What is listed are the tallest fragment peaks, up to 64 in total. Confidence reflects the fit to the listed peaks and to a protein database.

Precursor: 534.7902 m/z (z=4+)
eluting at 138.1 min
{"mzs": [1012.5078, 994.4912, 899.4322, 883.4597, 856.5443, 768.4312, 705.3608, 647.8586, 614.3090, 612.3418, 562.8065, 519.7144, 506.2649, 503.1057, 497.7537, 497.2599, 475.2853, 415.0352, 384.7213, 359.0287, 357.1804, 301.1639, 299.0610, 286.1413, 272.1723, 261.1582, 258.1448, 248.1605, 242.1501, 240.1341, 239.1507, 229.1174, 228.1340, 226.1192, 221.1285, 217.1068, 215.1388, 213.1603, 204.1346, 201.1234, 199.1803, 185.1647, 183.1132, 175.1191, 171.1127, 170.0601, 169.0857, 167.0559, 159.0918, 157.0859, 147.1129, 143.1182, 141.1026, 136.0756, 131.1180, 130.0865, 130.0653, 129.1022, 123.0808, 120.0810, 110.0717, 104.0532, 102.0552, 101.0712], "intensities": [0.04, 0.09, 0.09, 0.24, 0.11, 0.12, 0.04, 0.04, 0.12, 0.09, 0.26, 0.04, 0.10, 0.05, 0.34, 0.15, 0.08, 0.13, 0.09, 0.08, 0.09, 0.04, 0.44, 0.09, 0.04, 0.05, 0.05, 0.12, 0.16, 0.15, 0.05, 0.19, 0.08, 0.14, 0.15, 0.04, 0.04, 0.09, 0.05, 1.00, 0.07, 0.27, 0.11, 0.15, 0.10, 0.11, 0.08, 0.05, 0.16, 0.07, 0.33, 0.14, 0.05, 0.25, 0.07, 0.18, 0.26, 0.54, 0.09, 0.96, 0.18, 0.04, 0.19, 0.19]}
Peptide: DLQKELDGIIQDGVHNITK [0.99]
PTMs: none; Theoretical neutral mass: 2135.1222 Da; Precursor mass error: +4.4 ppm; Matched intensity: 49%; Bond coverage: 14 of 18; From protein: ATP-dependent RNA helicase SUPV3L1, mitochondrial (SUPV3L1, Q8IYB8); Observed mass: 2135.132 Da; Order taken from the database: D1-L2, K4-E5, G13-V14, N16-I17
Labelled peaks:
147.1129	y1
248.1605	y2
475.2853	y4
612.3418	y5
768.4312	y7
384.7213	y7^2+
883.4597	y8
506.2649	y9^2+
562.8065	y10^2+
647.8586	y12^2+
705.3608	y13^2+
229.1174	b2
357.1804	b3
614.3090	b5
899.4322	b8
129.1022	y1-18
130.0865	y1-17
994.4912	y9-17
497.2599	y9-18^2+
497.7537	y9-17^2+
201.1234	a2
286.1413	LDG internal
101.0712	immonium Q
102.0552	immonium E
110.0717	immonium H

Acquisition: In terms of species, the sample is from Homo sapiens. The enzyme used for digestion was trypsin. Fragmentation = HCD.